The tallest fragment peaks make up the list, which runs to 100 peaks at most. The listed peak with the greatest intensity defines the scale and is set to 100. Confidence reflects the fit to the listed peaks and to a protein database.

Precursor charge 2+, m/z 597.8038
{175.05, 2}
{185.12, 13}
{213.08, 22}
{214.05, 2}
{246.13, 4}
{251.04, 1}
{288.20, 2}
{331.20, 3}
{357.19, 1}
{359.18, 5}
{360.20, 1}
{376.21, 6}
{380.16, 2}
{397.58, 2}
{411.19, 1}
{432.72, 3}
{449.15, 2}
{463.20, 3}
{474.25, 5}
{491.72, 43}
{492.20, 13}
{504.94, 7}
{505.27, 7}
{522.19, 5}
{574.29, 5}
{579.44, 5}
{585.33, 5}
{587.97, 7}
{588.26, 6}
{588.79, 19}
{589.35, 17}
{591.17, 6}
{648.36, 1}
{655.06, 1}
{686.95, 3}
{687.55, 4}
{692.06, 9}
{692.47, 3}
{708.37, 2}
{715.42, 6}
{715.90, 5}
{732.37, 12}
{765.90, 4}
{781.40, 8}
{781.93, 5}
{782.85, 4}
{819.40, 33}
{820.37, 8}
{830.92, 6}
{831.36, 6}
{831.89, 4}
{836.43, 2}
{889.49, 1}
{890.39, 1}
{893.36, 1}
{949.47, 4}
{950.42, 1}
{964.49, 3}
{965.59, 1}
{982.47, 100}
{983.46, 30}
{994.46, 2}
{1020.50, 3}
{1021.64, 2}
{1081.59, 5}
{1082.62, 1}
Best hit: IVYSEEDLAR (99%)
Modifications: none | Precursor error: +0.2 ppm | Share of listed intensity explained: 67% | Bond coverage: 8 of 9 | Species: Acidithiobacillus caldus | Neutral mass: 1193.593 Da | Residues whose order the peaks leave open: none
Peak assignments:
y8 982.47
y8++ 491.72
y7 819.40
y8 M+1 983.46
b2 213.08
p-H2O++ 588.79
a2 185.12
y6 732.37
y7 M+1 820.37
y6-NH3 715.42
b3 376.21
y9 1081.59
y4 474.25
y5-H2O 585.33
b5-H2O 574.29
b8 949.47
y2 246.13
y8-H2O 964.49
b4 463.20
b9 1020.50
b7 836.43
b9 M+1 1021.64
b8 M+1 950.42
y8-H2O M+1 965.59
y9 M+1 1082.62

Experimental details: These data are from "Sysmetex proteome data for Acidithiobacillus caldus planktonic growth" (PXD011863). The material is from Acidithiobacillus caldus. Sample conditions: material: planktonic cells. Peptides were produced with trypsin as the protease. Analysis was carried out on LTQ Orbitrap Elite. MS2 resolution: low (0.5 m/z tolerance).